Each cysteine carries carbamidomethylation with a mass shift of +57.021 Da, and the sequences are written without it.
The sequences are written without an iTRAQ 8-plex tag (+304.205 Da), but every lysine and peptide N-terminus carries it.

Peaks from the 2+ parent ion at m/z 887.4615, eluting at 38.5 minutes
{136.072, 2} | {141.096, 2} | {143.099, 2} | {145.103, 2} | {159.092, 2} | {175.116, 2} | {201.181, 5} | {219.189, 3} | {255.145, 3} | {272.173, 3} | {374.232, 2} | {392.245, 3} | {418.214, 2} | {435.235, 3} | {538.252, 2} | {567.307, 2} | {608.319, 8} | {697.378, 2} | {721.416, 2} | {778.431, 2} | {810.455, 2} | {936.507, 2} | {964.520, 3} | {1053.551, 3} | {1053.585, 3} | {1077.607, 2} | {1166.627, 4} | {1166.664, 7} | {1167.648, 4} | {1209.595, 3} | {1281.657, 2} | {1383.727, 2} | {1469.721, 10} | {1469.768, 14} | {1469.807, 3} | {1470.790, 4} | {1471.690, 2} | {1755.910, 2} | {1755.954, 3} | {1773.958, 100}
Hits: {"STDLGWLYVYPR": "99%"}
PTMs: only the fixed ones | Matched intensity: 66% | Neutral mass: 1772.908 Da | Order not shown by the fragments: Y8-V9
Assigned peaks: 159.092 is W immonium, 175.116 is y1, 255.145 is y2-NH3, 272.173 is y2, 392.245 is b1, 418.214 is y3-NH3, 435.235 is y3, 608.319 is b3, 697.378 is y5, 721.416 is b4, 778.431 is b5, 810.455 is y6, 936.507 is a6, 964.520 is b6, 1053.551 is y8, 1077.607 is b7, 1166.627 is y9, 1281.657 is y10, 1773.958 is p

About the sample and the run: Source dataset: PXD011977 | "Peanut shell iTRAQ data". The analysed material came from Arachis hypogaea. Conditions of this sample: run type: fraction series; material: shell; extract: high-pH reversed-phase peptide fraction; itraq channels: mixed treatment conditions. Protein digestion was performed with trypsin. Acquisition instrument: TripleTOF 5600.